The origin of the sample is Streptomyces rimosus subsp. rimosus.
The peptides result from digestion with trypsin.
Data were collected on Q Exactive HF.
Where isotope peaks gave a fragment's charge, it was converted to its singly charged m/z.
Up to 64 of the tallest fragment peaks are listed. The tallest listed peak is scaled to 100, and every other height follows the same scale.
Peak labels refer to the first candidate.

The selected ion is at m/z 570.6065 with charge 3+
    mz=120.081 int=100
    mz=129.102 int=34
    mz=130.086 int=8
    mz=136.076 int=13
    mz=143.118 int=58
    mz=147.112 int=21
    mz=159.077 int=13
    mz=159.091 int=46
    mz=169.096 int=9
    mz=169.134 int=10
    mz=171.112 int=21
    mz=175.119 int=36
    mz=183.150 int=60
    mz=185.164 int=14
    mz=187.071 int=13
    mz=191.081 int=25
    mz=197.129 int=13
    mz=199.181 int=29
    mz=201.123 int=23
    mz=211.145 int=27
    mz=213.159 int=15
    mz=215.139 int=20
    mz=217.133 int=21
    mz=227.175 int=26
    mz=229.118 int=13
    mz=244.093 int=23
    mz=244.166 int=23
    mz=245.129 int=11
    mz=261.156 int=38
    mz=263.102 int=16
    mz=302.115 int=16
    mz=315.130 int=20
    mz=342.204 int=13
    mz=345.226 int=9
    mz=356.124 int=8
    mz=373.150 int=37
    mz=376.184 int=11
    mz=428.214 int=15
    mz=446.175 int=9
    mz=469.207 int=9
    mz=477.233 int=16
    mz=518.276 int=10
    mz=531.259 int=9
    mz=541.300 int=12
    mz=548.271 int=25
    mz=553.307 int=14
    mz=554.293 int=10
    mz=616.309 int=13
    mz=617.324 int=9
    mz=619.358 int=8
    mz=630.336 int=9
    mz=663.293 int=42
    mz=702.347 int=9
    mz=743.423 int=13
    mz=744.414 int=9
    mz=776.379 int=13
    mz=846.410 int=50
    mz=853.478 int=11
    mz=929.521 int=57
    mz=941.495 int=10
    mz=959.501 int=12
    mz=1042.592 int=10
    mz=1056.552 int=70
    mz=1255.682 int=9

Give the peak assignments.
120.081 F immonium
129.102 y1-H2O
130.086 y1-NH3
147.112 y1
199.181 a2
227.175 b2
261.156 y2
315.130 DQA internal
342.204 b3
376.184 y3
428.214 IDQA internal
446.175 DQAM internal
477.233 y4
541.300 b5
548.271 y5
663.293 y6
776.379 y7

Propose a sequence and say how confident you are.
{"LIDQAMFDLDATDNK": 0.99}